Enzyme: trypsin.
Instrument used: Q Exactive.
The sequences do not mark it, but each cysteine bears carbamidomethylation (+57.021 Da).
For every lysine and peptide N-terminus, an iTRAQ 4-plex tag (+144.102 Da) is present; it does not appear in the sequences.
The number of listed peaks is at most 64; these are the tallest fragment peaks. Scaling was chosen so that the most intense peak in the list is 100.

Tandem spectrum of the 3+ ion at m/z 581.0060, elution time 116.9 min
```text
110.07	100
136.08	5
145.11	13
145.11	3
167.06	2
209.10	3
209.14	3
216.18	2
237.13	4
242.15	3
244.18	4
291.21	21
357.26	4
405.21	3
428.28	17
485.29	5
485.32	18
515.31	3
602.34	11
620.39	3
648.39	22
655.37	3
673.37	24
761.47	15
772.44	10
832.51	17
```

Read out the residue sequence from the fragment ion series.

The precursor appears at m/z 581.0060 with charge 3+; its neutral mass is 1739.996 Da.

y ladder (C-terminus first), start = water + proton (19.018):
y1 291.21: +272.19 = K(+144.10)
y2 428.28: +137.07 = H
y3 515.31: +87.03 = S
y4 602.34: +87.03 = S
y5 673.37: +71.03 = A
y6 772.44: +99.07 = V
Whole peptide (MH+) minus the last y ion: 968.56 = a stretch that the mass alone does not identify

The b ions, taken from the N-terminus, build up from a proton (1.007):
b1 244.18: +243.17 = V with the terminal +144.10
b2 357.26: +113.08 = L/I
b3 485.32: +128.06 = Q
b4 648.39: +163.07 = Y
b5 761.47: +113.08 = L/I
b6 832.51: +71.04 = A

The complement of y 772.44 lies 137.06 from b 832.51: H

Peptide matched to the spectrum: VIQYLAHVASSHK, computed mass 1739.993 Da. Caveat: nothing in these steps tells L from I.

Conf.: 99%
Fragment annotation:
110.07 → Imm-H
673.37 → y(5)
648.39 → b(4)
291.21 → y(1)
485.32 → b(3)
428.28 → y(2)
832.51 → b(6)
761.47 → b(5)
145.11 → intact tag
602.34 → y(4)
772.44 → y(6)
136.08 → Imm-Y
485.29 → b(7)^2+
357.26 → b(2)
244.18 → b(1)
237.13 → HV internal
655.37 → y(5)-H2O
515.31 → y(3)
209.14 → HV-CO internal
209.10 → AH internal
620.39 → a(4)
242.15 → IQ internal
405.21 → IQY internal
216.18 → a(1)